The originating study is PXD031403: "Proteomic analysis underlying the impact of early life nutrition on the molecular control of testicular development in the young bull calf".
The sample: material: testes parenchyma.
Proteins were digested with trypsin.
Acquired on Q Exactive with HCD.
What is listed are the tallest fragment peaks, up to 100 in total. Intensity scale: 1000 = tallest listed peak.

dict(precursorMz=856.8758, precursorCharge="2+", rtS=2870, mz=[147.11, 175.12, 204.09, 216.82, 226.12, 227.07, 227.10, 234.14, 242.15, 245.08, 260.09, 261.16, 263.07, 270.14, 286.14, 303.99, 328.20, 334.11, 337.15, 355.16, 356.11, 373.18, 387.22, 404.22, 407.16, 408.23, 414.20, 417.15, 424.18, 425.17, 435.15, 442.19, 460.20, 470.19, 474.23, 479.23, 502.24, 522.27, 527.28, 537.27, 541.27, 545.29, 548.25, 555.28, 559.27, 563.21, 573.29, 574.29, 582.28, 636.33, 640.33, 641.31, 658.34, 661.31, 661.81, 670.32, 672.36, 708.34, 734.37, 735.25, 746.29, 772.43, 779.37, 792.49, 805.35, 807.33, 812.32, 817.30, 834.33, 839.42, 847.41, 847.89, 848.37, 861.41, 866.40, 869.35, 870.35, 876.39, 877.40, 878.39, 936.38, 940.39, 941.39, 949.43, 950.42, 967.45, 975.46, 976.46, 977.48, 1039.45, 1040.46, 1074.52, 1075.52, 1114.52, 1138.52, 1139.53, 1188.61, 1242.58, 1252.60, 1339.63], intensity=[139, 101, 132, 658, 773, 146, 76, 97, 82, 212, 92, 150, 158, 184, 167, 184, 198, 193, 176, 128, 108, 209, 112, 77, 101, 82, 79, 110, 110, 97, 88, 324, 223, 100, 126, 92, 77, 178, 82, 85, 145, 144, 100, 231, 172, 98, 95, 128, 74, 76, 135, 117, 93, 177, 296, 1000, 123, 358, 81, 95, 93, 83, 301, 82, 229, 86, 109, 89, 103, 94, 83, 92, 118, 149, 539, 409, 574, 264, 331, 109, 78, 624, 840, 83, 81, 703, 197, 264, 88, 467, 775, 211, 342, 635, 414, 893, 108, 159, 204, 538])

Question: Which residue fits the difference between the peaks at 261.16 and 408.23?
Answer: With a residue mass of 147.07, phenylalanine (F) matches the gap of 147.07.

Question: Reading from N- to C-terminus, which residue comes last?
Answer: Residue: lysine (K).

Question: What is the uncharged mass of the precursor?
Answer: A neutral mass of 1711.737 Da follows from (m/z − 1.00728) × 2.

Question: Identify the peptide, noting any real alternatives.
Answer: EDEPQFTSAGENFNK (99%)

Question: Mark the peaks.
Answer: 147.11 (y(1)), 227.07 (b(2)-H2O), 245.08 (b(2)), 261.16 (y(2)), 337.15 (EPQ-H2O internal), 355.16 (EPQ internal), 356.11 (b(3)-H2O), 408.23 (y(3)), 470.19 (DEPQ internal), 474.23 (PQFT internal), 522.27 (y(4)), 661.31 (y(12)-H2O++), 661.81 (y(12)-NH3++), 670.32 (y(12)++), 708.34 (y(6)), 779.37 (y(7)), 848.37 (parent-NH3++), 866.40 (y(8)), 949.43 (y(9)-H2O), 950.42 (y(9)-NH3), 967.45 (y(9)), 1114.52 (y(10)), 1242.58 (y(11)), 1339.63 (y(12))

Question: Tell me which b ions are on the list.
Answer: b2.

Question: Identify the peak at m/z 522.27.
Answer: mz=522.27; ion=y(4); description=the last 4 residues (NFNK), charge 1+

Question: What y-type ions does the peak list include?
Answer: y1, y2, y3, y4, y6, y7, y8, y9, y10, y11 and y12.

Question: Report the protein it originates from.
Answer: Cytosol aminopeptidase (LAP3, P00727), residues 47 to 61.